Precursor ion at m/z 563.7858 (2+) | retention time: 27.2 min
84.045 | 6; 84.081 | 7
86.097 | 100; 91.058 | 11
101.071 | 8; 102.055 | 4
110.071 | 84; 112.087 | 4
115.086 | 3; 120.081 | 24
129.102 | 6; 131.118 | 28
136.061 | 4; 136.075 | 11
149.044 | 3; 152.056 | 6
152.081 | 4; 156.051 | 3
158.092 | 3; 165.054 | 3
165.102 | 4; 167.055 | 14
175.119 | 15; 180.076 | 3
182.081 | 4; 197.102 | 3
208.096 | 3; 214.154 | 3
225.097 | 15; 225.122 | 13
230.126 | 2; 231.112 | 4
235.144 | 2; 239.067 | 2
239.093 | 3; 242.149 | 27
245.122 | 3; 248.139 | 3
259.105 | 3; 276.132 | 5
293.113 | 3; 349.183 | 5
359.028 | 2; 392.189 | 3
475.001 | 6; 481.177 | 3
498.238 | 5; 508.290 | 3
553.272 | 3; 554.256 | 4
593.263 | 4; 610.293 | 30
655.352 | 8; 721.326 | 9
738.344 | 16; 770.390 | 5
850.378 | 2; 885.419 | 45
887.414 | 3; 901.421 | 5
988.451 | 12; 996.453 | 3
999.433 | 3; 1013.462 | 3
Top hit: IQFQGGFSSR, 0.99
Mods: none
Calculated monoisotopic mass: 1125.5567 Da
Precursor error: +0.3 ppm
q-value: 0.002
Source protein: Nuclear receptor 2C2-associated protein (NR2C2AP, Q86WQ0)
Protein's organism: Homo sapiens
Order not shown by the fragments: I1-Q2, G6-F7
Labelled peaks: 84.045 [immonium Q-NH3], 86.097 [immonium L/I], 101.071 [immonium Q], 112.087 [immonium R-NH3], 120.081 [immonium F], 158.092 [y1-NH3], 175.119 [y1], 214.154 [a2], 225.122 [b2-NH3], 242.149 [b2], 245.122 [y2-NH3], 248.139 [int QF-CO], 276.132 [int QF], 349.183 [y3], 498.238 [y9-H2O++], 553.272 [y5], 593.263 [y6-NH3], 610.293 [y6], 721.326 [y7-NH3], 738.344 [y7], 885.419 [y8], 996.453 [y9-NH3]

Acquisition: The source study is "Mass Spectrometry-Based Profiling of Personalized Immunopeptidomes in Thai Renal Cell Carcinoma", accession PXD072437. The sample originates from Homo sapiens. Data were acquired on peptides that had not been treated with a protease. The peptides were measured on Q Exactive HF.